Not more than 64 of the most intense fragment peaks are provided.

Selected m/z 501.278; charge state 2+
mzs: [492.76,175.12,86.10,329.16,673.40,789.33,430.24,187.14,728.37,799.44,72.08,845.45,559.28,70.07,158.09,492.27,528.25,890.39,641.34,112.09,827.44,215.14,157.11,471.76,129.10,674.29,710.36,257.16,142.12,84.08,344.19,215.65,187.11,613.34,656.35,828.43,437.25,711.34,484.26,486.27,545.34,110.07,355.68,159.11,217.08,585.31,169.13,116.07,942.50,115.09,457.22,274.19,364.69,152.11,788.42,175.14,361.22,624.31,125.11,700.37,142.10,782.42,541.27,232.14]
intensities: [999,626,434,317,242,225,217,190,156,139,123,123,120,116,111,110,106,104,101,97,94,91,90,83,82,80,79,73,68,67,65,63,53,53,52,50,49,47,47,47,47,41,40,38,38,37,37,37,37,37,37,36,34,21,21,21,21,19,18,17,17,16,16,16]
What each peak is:
y1: 175.12
y2: 274.19
y3: 361.22
y5: 545.34
y6: 673.40
y7: 788.42
y8: 845.45
b3: 329.16
b4: 457.22
b5: 528.25
b6: 641.34
b7: 728.37
b7^2: 364.69
b8: 827.44
y1-H2O: 157.11
y1-NH3: 158.09
y2-NH3: 257.16
y3-NH3: 344.19
y8-NH3: 828.43
b6-NH3: 624.31
b7-H2O: 710.36
b7-NH3: 711.34
b7-H2O^2: 355.68
a6: 613.34
a7: 700.37
a8: 799.44
precursor-H2O^2: 492.27
precursor-NH3^2: 492.76
int SV-CO: 159.11
int SV: 187.11
V immonium: 72.08
L/I immonium: 86.10
R-NH3 immonium: 112.09
Candidate: RGDQALSVR
How sure: near certain
PTMs: none
Calculated monoisotopic mass: 1000.5414 Da
Intensity explained: 69%
Bond coverage: 8 of 8
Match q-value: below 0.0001
Organism: Frankia alni
Observed mass: 1000.541 Da
Stretches of unproven order: none
Another precursor seems to contribute: LTDDEPTGR/2 at m/z 502.24, with b2 215.14, y2 232.14, y4 430.24, y5 559.28, y7 789.33, y8 890.39

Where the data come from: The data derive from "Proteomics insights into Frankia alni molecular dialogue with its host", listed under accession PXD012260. Biological source: Frankia alni ACN14a. Recorded for this sample: strain: ACN14a. Proteins were cut into peptides with trypsin. Instrument | Q Exactive.